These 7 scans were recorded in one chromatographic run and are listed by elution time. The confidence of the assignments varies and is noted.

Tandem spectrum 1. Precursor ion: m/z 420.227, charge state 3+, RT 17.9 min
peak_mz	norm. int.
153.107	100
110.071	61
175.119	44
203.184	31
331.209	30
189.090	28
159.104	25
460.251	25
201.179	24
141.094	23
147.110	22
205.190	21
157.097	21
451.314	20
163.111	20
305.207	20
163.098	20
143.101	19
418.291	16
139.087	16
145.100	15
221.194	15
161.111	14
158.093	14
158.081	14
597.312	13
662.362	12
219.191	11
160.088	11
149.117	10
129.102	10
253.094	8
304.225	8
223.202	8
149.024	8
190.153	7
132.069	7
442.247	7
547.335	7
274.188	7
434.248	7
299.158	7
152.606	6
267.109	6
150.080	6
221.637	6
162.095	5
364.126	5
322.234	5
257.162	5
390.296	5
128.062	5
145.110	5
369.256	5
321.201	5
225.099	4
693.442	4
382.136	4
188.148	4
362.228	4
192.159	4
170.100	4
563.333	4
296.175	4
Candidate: (itraq8)-IEN(deam)HEGVR - confident, 98%
Fragment annotation:
110.071 immonium H
158.093 y1-17
175.119 y1
257.162 y2-17
274.188 y2
299.158 y5^2+
331.209 y3
364.126 internal-EN(deam)H-18
382.136 internal-EN(deam)H
390.296 a1
418.291 b1
442.247 y4-18
460.251 y4
547.335 b2
597.312 y5
662.362 b3

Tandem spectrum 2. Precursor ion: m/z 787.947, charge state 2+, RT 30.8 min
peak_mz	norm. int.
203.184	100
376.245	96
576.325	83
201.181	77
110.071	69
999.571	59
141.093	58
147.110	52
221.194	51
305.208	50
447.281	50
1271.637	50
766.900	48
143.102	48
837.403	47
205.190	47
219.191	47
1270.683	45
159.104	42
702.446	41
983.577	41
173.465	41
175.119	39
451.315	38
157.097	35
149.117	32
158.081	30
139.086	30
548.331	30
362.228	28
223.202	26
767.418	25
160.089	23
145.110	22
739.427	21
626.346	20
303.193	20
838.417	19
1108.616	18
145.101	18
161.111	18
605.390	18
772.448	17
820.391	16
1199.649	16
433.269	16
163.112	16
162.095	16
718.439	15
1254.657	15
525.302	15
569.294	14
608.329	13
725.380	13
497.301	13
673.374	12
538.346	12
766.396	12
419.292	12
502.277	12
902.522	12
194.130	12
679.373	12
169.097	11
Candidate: (itraq8)-AAEPP(ox)SPPGK(itraq8) - possible, 55% / (itraq8)-AAEPPSP(ox)PGK(itraq8) - unlikely, 15%
Positional isomers that this scan does not fully resolve.
Fragment annotation for the first candidate:
376.245 b1
419.292 a2
447.281 b2
451.315 y1
548.331 a3
576.325 b3
605.390 y3
673.374 b4
702.446 y4
772.448 y5-17
902.522 y6
999.571 y7
1199.649 y9

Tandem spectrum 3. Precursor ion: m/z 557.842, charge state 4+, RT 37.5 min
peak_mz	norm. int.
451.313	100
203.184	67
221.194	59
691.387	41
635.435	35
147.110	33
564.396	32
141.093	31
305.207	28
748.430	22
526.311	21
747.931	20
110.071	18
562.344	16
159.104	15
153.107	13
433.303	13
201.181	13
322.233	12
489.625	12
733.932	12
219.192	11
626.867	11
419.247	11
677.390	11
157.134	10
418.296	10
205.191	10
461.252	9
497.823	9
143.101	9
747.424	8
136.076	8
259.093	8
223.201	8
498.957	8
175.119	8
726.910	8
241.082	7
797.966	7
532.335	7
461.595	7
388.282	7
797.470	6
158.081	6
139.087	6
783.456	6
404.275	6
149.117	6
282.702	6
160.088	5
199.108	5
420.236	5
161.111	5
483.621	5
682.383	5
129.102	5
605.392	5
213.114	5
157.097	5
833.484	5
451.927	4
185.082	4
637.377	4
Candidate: (itraq8)-KK(itraq8)EEEELVALK(itraq8) - probable, 85% / K(itraq8)K(itraq8)EEEELVALK(itraq8) - unlikely, 15%
Positional isomers that this scan does not fully resolve.
Fragment annotation for the first candidate:
282.702 y2^2+
433.303 b1
451.313 y1
461.252 b6^3+
497.823 b3^2+
498.957 b7^3+
562.344 b4^2+
564.396 y2
626.867 b5^2+
635.435 y3
682.383 y9^2+
691.387 b6^2+
747.931 b7^2+
748.430 b7^2+ isotope
797.470 b8^2+
797.966 b8^2+ isotope

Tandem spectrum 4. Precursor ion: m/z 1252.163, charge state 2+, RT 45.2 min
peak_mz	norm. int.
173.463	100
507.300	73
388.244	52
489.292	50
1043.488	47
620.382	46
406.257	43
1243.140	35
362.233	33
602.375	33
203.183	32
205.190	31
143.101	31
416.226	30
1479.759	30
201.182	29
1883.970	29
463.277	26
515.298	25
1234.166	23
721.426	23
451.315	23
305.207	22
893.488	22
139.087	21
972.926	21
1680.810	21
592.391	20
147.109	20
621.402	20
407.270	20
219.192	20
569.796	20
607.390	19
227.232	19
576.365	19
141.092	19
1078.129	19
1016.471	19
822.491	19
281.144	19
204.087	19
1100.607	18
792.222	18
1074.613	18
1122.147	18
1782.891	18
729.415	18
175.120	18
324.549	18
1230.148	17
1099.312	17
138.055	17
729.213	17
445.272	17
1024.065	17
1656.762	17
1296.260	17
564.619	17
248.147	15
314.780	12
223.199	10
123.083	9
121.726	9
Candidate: (itraq8)-TTITTTTSSSSGLGSSTIVGSPR isolated at M+1 - probable, 90%
Fragment annotation:
175.120 y1
305.207 cleaved tag
406.257 b1
416.226 y4
489.292 b2-18
507.300 b2
515.298 y5
592.391 a3
602.375 b3-18
620.382 b3
721.426 b4
729.415 y7
822.491 b5
1243.140 p-17^2+
1680.810 y18

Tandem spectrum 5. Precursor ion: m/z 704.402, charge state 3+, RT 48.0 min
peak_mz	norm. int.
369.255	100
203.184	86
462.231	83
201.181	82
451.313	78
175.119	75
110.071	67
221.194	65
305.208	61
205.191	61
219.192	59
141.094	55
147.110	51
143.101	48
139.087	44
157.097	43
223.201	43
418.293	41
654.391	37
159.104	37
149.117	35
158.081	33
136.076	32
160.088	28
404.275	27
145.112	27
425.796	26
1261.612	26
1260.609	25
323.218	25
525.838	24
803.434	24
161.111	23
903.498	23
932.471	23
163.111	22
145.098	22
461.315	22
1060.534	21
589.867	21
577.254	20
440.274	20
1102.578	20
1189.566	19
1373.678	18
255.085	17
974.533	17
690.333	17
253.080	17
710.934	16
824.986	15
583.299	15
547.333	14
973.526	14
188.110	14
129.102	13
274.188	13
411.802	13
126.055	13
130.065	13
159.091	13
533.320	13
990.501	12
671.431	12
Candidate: (itraq8)-K(itraq8)IAEQELLDASER isolated at M+1 - confident, 99%
Fragment annotation:
175.119 y1
369.255 b1^2+
425.796 b2^2+
461.315 b3^2+
462.231 y4
525.838 b4^2+
577.254 y5
589.867 b5^2+
654.391 b6^2+
690.333 y6
710.934 b7^2+
803.434 y7
824.986 b9^2+
932.471 y8
1060.534 y9
1189.566 y10
1260.609 y11
1261.612 y11 isotope
1373.678 y12

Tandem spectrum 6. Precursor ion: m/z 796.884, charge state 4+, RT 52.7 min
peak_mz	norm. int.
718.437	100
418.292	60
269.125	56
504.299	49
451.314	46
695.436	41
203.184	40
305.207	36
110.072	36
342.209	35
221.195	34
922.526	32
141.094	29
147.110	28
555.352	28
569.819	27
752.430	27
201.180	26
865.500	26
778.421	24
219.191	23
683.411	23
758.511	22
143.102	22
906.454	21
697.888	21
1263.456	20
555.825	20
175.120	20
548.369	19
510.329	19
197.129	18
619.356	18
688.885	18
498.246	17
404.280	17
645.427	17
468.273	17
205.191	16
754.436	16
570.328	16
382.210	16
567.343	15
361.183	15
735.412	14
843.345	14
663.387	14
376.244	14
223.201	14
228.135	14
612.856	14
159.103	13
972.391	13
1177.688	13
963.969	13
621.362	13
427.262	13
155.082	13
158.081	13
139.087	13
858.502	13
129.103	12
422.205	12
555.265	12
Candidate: (itraq8)-IHQIGPGMVQQIQSVC(cam)MEC(cam)QGHGER isolated at M+1 - probable, 95%
Fragment annotation:
110.072 immonium H
175.120 y1
269.125 y5-18^2+
342.209 b3^2+
361.183 y3
418.292 b1
427.262 b5^2+
498.246 y4
504.299 b7^2+
555.265 y5
555.352 b2
569.819 b8^2+
619.356 b9^2+
683.411 b3
843.345 y7
972.391 y8
1263.456 y10

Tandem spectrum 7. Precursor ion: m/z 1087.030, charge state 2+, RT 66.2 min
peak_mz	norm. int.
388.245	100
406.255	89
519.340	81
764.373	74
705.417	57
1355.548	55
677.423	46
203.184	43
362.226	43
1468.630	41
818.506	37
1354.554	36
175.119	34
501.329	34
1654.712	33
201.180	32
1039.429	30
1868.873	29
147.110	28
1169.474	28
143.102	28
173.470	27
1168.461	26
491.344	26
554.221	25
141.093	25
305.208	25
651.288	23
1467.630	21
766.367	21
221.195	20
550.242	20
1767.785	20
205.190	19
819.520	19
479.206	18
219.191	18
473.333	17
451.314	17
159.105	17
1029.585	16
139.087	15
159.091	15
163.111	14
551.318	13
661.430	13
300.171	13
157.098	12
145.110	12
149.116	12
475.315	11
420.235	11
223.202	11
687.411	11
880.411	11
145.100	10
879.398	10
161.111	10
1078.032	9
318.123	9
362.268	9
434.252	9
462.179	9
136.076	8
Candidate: (itraq8)-TLWLWEC(cam)DITASGC(cam)R isolated at M+1 - confident, 99%
Fragment annotation:
159.091 immonium W
175.119 y1
300.171 internal-LW
318.123 y2-17
406.255 b1
462.179 y4-17
479.206 y4
491.344 a2
501.329 b2-18
519.340 b2
550.242 y5
651.288 y6
677.423 a3
687.411 b3-18
705.417 b3
764.373 y7
818.506 b4
879.398 y8
1039.429 y9
1078.032 p-17^2+
1168.461 y10
1354.554 y11
1355.548 y11 isotope
1467.630 y12
1468.630 y12 isotope

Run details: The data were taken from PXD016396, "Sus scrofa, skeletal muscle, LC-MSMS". The sample derives from Sus scrofa domesticus. Sample details: run type: fraction series; strain: Duroc x Landrace x Large White crossbred; material: longissimus dorsi skeletal muscle; multiplexed diets: control (1.31% lysine), lysine deficiency (0.83% lysine), lysine rescue, pooled reference; fraction: 8. The protein sample was treated with trypsin for digestion. Mass spectrometer Orbitrap Fusion, fragmentation HCD.